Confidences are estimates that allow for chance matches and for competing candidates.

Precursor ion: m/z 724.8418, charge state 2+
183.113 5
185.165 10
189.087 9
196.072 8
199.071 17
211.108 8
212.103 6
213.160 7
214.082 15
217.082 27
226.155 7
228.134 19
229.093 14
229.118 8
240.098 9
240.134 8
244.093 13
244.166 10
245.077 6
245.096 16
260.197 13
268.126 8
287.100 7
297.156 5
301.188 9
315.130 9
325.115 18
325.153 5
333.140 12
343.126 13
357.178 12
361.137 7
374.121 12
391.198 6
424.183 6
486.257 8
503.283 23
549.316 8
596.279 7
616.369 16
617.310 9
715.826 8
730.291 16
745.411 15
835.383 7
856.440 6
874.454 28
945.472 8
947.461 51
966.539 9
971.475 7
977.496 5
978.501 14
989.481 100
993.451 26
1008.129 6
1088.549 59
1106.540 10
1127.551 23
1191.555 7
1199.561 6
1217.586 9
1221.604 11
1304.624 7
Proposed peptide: GSSEVDEEINEIK
Match confidence: confident, 99%
Calculated mass: 1447.6678 Da | Error: +0.8 ppm | Cleavages seen: 9 of 12 | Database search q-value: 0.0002 | Source protein: Monothiol glutaredoxin-6 (GRX6, Q12438) | Protein positions: 70-82 | Stretches of unproven order: G1-S2, N10-E11, I12-K13
Assignments: 214.082 is b3-H2O, 260.197 is y2, 333.140 is a4, 343.126 is b4-H2O, 357.178 is internal EIN, 361.137 is b4, 374.121 is internal DEE, 486.257 is y4-NH3, 503.283 is y4, 616.369 is y5, 745.411 is y6, 856.440 is y7-H2O, 874.454 is y7, 971.475 is y8-H2O, 989.481 is y8, 1088.549 is y9, 1217.586 is y10, 1304.624 is y11

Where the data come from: Organism: Saccharomyces cerevisiae. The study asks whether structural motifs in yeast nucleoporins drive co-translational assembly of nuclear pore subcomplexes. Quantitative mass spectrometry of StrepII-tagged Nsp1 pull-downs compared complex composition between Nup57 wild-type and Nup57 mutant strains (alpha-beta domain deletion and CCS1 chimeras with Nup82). Experimental condition: material: affinity pull-down eluate. Enzymatic digestion was performed using trypsin. Instrument for these spectra: Orbitrap Fusion Lumos. Multiply charged fragments may be listed at their singly charged m/z, since the data were charge-deconvoluted.